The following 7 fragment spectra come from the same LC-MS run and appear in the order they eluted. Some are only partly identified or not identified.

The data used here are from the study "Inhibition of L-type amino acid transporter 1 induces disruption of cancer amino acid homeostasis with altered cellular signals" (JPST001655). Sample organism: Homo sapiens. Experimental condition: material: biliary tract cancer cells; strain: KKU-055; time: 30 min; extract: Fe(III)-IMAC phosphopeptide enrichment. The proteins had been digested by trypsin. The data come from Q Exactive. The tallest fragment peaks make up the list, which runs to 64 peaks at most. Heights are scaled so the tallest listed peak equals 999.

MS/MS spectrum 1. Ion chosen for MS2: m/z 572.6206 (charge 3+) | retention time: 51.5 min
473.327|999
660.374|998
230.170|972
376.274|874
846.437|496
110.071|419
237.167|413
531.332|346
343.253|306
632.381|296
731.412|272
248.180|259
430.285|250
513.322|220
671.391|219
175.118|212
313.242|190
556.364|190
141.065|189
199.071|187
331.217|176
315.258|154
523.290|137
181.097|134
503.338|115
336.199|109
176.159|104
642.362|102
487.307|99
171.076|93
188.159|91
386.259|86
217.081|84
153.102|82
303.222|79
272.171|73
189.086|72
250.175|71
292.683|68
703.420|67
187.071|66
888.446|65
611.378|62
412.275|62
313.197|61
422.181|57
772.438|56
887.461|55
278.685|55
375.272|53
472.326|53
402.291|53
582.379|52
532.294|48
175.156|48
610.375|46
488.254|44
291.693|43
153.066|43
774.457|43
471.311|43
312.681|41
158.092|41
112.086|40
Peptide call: [+229.1629]-LSTEADTDT[+79.9663]PK[+229.1629] [99%]
Precursor mass error: -1.9 ppm
Explained intensity: 71%
Measured neutral mass: 1714.840 Da
Residues the ladder does not order: T7-T9
Peaks accounted for: {"171.076": "internal ST-H2O", "187.071": "internal AD", "189.086": "internal ST", "199.071": "internal DT-H2O", "217.081": "internal DT", "230.170": "whole tag", "237.167": "y_2^2+", "278.685": "y_3-H3PO4^2+", "315.258": "a_1", "336.199": "y_4-H3PO4^2+", "343.253": "b_1", "376.274": "y_1", "402.291": "a_2", "412.275": "b_2-H2O", "430.285": "b_2", "473.327": "y_2", "503.338": "a_3", "513.322": "b_3-H2O", "531.332": "b_3", "556.364": "y_3-H3PO4", "632.381": "a_4", "642.362": "b_4-H2O", "660.374": "b_4", "671.391": "y_4-H3PO4", "703.420": "a_5", "731.412": "b_5", "772.438": "y_5-H3PO4", "846.437": "b_6", "887.461": "y_6-H3PO4"}

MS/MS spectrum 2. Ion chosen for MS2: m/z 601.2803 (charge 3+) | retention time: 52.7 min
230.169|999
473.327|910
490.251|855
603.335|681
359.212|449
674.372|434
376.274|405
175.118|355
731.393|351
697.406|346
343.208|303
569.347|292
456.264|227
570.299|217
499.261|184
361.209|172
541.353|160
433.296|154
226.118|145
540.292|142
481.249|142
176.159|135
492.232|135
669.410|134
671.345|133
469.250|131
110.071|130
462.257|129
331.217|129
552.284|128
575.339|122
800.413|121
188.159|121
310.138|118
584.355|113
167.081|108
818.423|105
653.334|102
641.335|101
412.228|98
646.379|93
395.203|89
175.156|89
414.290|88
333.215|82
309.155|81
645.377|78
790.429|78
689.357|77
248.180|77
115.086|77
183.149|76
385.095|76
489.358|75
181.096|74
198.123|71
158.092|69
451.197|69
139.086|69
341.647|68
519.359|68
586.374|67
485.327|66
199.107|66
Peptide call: [+229.1629]-MELAGSNTTASS[+79.9663]PAR [95%]; or [+229.1629]-MELAGSNTTAS[+79.9663]SPAR [5%]
Precursor mass error: -5.0 ppm
Explained intensity: 46%
Measured neutral mass: 1800.819 Da
Residues the ladder does not order: N7-S12, P13-A14
Peaks accounted for under the best match: {"158.092": "y_1-NH3", "175.118": "y_1", "230.169": "whole tag", "333.215": "a_1", "343.208": "y_3", "361.209": "b_1", "412.228": "y_4-H3PO4", "462.257": "a_2", "490.251": "b_2", "499.261": "y_5-H3PO4", "570.299": "y_6-H3PO4", "575.339": "a_3", "603.335": "b_3", "646.379": "a_4", "671.345": "y_7-H3PO4", "674.372": "b_4", "731.393": "b_5", "790.429": "a_6", "800.413": "b_6-H2O", "818.423": "b_6"}

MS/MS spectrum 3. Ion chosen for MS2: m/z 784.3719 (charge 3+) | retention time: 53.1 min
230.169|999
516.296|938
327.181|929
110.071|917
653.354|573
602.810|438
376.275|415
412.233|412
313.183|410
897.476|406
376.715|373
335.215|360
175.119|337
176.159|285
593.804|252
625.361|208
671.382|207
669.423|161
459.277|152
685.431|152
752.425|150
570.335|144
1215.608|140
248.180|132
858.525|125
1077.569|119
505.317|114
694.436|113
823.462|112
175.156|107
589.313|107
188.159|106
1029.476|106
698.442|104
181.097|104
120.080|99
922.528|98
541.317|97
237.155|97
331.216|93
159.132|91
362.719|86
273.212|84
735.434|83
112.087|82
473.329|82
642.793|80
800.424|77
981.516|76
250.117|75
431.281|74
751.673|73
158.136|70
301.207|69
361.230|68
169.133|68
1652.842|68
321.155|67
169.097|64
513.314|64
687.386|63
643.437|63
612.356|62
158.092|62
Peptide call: [+229.1629]-ASAGHVAVSS[+79.9663]PT[+79.9663]PETGPLQR [60%]; or [+229.1629]-ASAGHVAVS[+79.9663]SPT[+79.9663]PETGPLQR [20%]; or [+229.1629]-ASAGHVAVS[+79.9663]S[+79.9663]PTPETGPLQR [15%]
Measured neutral mass: 2350.094 Da
Peaks accounted for under the best match: {"110.071": "Imm-H", "112.087": "Imm-R-NH3", "158.092": "y_1-NH3", "175.119": "y_1", "230.169": "whole tag", "273.212": "a_1", "301.207": "b_1", "327.181": "b_5^2+", "376.715": "b_6^2+", "412.233": "b_7^2+", "431.281": "a_3", "459.277": "b_3", "513.314": "y_4", "516.296": "b_4", "570.335": "y_5", "625.361": "a_5", "653.354": "b_5", "671.382": "y_6", "752.425": "b_6", "800.424": "y_7", "823.462": "b_7", "897.476": "y_8", "922.528": "b_8", "1077.569": "y_10-H3PO4"}

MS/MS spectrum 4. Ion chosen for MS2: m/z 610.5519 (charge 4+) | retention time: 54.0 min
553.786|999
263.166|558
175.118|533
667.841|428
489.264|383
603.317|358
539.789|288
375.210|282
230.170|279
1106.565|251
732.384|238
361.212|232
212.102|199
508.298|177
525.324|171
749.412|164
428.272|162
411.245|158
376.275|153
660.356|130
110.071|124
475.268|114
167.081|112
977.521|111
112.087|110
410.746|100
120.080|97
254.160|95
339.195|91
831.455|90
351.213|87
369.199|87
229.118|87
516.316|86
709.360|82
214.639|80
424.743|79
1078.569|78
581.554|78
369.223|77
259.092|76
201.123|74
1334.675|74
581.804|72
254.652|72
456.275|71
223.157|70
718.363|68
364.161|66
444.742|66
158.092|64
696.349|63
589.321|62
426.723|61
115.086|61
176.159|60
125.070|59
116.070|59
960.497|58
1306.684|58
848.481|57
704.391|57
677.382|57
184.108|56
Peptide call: [+229.1629]-RSFEVEEVETPNST[+79.9663]PPRR [85%]; or [+229.1629]-RSFEVEEVETPNS[+79.9663]TPPRR [10%]
Precursor mass error: -0.4 ppm
Explained intensity: 74%
Measured neutral mass: 2438.178 Da
Residues the ladder does not order: R1-E4, P11-T14, P16-R17
Peaks accounted for under the best match: {"112.087": "Imm-R-NH3", "120.080": "Imm-F", "158.092": "y_1-NH3", "175.118": "y_1", "184.108": "internal PN-CO", "201.123": "internal EV-CO", "212.102": "internal PN", "214.639": "y_3^2+", "229.118": "internal EV", "230.170": "whole tag", "254.160": "internal PR", "254.652": "y_4-NH3^2+", "259.092": "internal EE", "263.166": "y_4^2+", "351.213": "internal PPR", "375.210": "b_4^2+", "411.245": "y_3-NH3", "424.743": "b_5^2+", "428.272": "y_3", "456.275": "b_2-NH3", "489.264": "b_6^2+", "508.298": "y_4-NH3", "525.324": "y_4", "553.786": "b_7^2+", "603.317": "b_8^2+", "667.841": "b_9^2+", "709.360": "b_10-H2O^2+", "718.363": "b_10^2+", "732.384": "b_4-NH3", "749.412": "b_4", "831.455": "b_5-NH3", "848.481": "b_5", "960.497": "b_6-NH3", "977.521": "b_6", "1078.569": "a_7", "1106.565": "b_7", "1306.684": "a_9", "1334.675": "b_9"}

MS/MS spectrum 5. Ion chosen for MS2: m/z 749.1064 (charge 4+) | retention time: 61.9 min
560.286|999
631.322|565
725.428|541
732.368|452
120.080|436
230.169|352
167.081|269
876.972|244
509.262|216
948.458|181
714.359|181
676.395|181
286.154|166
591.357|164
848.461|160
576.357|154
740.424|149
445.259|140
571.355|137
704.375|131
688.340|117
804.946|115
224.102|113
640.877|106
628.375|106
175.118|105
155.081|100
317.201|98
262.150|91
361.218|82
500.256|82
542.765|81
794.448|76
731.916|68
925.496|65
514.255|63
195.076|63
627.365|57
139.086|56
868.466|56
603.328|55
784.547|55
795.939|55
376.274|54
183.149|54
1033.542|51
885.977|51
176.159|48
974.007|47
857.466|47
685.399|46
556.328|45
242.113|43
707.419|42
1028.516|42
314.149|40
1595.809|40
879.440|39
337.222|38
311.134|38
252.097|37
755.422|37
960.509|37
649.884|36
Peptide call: [+229.1629]-SQDATFS[+79.9663]PGSEQAEK[+229.1629]S[+79.9663]PGPIVSR [99%]
Precursor mass error: -0.7 ppm
Explained intensity: 73%
Measured neutral mass: 2992.396 Da
Residues the ladder does not order: S7-S16, P19-I20
Peaks accounted for: {"120.080": "Imm-F", "155.081": "internal PG", "175.118": "y_1", "224.102": "internal PGS-H2O", "230.169": "whole tag", "242.113": "internal PGS", "262.150": "y_2", "317.201": "b_1", "361.218": "y_3", "445.259": "b_2", "560.286": "b_3", "571.355": "y_5", "576.357": "y_9-H3PO4^2+", "603.328": "a_4", "628.375": "y_6", "631.322": "b_4", "640.877": "y_10-H3PO4^2+", "676.395": "y_11-H3PO4^2+", "704.375": "a_5", "707.419": "y_7-H2O", "714.359": "b_5-H2O", "725.428": "y_7", "732.368": "b_5", "740.424": "y_12-H3PO4^2+", "794.448": "y_8-H3PO4", "804.946": "y_13-H3PO4^2+", "848.461": "y_14-H3PO4^2+", "876.972": "y_15-H3PO4^2+", "879.440": "b_6", "925.496": "y_16-H3PO4^2+", "948.458": "b_7-H3PO4"}

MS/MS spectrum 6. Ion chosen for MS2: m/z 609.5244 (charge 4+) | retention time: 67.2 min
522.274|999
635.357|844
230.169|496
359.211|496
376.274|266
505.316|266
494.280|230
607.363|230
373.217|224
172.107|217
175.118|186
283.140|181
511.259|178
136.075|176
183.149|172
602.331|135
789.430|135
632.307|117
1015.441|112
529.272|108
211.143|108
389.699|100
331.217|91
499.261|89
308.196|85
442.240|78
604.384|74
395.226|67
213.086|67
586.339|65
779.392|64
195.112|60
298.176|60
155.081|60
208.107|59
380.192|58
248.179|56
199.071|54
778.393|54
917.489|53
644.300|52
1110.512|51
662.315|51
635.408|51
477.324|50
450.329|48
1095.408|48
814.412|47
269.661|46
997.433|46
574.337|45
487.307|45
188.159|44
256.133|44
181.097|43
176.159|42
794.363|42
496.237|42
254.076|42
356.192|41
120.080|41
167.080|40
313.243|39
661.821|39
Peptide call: [+229.1629]-EYIPGQPPLSQSS[+79.9663]DSS[+79.9663]PTR [40%]; or [+229.1629]-EYIPGQPPLSQS[+79.9663]SDSS[+79.9663]PTR [40%]; or [+229.1629]-EYIPGQPPLS[+79.9663]QSSDSS[+79.9663]PTR [10%]
Measured neutral mass: 2434.068 Da
Peaks accounted for under the best match: {"136.075": "Imm-Y", "155.081": "internal PG", "175.118": "y_1", "183.149": "internal IP-CO", "195.112": "internal PP", "211.143": "internal IP", "230.169": "whole tag", "283.140": "internal PGQ", "298.176": "internal PLS", "308.196": "internal PPL", "331.217": "a_1", "356.192": "y_3-NH3", "359.211": "b_1", "373.217": "y_3", "380.192": "internal PGQP", "395.226": "internal PPLS", "442.240": "y_4-H3PO4", "494.280": "a_2", "522.274": "b_2", "529.272": "y_5-H3PO4", "607.363": "a_3", "635.357": "b_3", "644.300": "y_6-H3PO4", "789.430": "b_5", "917.489": "b_6"}

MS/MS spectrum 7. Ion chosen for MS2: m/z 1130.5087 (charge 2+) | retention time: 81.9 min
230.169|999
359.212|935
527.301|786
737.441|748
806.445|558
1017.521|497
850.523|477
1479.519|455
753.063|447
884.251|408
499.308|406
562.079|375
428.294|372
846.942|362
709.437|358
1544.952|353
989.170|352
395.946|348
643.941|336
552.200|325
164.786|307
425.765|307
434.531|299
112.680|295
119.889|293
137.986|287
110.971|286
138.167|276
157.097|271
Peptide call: [+229.1629]-EPAPLLS[+79.9663]AQYETLSDSDD [65%]; or [+229.1629]-EPAPLLSAQYET[+79.9663]LSDSDD [10%]; or [+229.1629]-EPAPLLSAQY[+79.9663]ETLSDSDD [5%]
Measured neutral mass: 2259.003 Da
Peaks accounted for under the best match: {"230.169": "whole tag", "359.212": "b_1", "499.308": "a_3", "527.301": "b_3", "737.441": "b_5", "850.523": "b_6", "1017.521": "b_7"}